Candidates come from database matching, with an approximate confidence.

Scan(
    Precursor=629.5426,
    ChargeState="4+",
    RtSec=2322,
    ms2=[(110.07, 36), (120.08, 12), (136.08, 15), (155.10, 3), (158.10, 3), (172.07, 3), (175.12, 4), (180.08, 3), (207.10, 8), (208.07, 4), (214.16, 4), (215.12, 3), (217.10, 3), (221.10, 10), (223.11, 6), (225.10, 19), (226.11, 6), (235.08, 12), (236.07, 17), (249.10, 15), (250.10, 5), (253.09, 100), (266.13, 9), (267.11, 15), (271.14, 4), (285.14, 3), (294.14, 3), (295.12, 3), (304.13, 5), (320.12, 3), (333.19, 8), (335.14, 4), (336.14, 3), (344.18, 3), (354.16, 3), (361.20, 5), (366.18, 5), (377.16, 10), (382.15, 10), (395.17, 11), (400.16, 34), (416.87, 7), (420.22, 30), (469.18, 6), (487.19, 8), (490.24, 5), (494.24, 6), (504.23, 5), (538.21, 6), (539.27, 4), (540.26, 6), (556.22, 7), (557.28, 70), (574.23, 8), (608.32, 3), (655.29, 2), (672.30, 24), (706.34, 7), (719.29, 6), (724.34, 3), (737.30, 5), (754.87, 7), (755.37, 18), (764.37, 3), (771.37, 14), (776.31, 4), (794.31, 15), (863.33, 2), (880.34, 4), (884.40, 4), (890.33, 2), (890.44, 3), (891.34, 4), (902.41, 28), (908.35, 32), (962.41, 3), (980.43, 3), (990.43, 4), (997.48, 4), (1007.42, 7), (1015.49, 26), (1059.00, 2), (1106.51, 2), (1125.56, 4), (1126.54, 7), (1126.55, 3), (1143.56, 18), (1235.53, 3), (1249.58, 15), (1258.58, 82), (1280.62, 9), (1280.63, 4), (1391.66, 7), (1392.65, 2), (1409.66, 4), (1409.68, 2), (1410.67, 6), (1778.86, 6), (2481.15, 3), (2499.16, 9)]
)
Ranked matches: {"DHFSSYGNVVEHQIMVDHSTGR": "firm"}
Theoretical neutral mass: 2514.1346 Da | Error: +2.7 ppm | Share of listed intensity explained: 69% | Bonds covered: 19 of 21
Annotated peaks: [(175.12, "y1"), (333.19, "y3"), (420.22, "y4"), (557.28, "y5"), (672.30, "y6"), (771.37, "y7"), (902.41, "y8"), (1015.49, "y9"), (1143.56, "y10"), (1280.62, "y11"), (1409.66, "y12"), (754.87, "y13²⁺"), (1778.86, "y16"), (253.09, "b2"), (400.16, "b3"), (487.19, "b4"), (574.23, "b5"), (737.30, "b6"), (794.31, "b7"), (908.35, "b8"), (1007.42, "b9"), (1106.51, "b10"), (1235.53, "b11"), (215.12, "y2-NH3"), (539.27, "y5-H2O"), (540.26, "y5-NH3"), (655.29, "y6-NH3"), (884.40, "y8-H2O"), (997.48, "y9-H2O"), (1125.56, "y10-H2O"), (1126.54, "y10-NH3"), (1391.66, "y12-H2O"), (1392.65, "y12-NH3"), (235.08, "b2-H2O"), (382.15, "b3-H2O"), (469.18, "b4-H2O"), (556.22, "b5-H2O"), (719.29, "b6-H2O"), (776.31, "b7-H2O"), (890.33, "b8-H2O"), (225.10, "a2"), (172.07, "int. GN"), (249.10, "int. EH-H2O"), (266.13, "int. HQ"), (267.11, "int. EH"), (271.14, "int. GNV"), (285.14, "int. HF"), (335.14, "int. YGN"), (366.18, "int. VEH"), (377.16, "int. EHQ-H2O"), (395.17, "int. EHQ"), (494.24, "int. VEHQ"), (110.07, "Imm-H"), (120.08, "Imm-F"), (1410.67, "y12 M+1")]

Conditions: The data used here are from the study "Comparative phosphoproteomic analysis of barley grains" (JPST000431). The sample: organism: Hordeum vulgare; material: seed embryo; extract: phosphopeptide enrichment (HAMMOC). The proteins were cleaved with trypsin. Mass spectrometer used: TripleTOF 5600.